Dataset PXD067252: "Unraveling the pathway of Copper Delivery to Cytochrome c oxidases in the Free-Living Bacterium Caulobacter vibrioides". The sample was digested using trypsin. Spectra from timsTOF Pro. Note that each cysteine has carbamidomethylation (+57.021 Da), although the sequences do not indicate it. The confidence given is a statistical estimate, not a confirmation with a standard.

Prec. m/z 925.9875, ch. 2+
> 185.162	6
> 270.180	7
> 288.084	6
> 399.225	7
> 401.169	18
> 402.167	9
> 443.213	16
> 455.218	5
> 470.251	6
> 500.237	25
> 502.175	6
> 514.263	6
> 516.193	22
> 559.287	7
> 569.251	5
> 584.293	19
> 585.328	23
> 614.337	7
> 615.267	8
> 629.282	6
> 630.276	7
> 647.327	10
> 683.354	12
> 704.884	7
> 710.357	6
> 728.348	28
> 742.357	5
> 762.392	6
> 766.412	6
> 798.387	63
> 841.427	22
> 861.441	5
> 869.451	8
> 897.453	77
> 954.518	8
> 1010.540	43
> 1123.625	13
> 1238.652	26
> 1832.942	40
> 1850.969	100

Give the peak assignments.
a2 185.16, internal DDG 288.08, internal GIDI 399.23, internal DDGI 401.17, b4 443.21, y4 470.25, b5 500.24, y5 584.29, y6 683.35, y13++ 704.88, b7 728.35, y14++ 762.39, y7 798.39, b8 841.43, y16++ 869.45, y8 897.45, b9 954.52, y9 1010.54, y10 1123.63, y11 1238.65, prec 1850.97

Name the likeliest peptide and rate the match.
IVDDGIDILVDVNGHTR
Confidence: 0.99

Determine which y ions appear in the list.
y4, y5, y6, y7, y8, y9, y10, y11, y13, y14 and y16.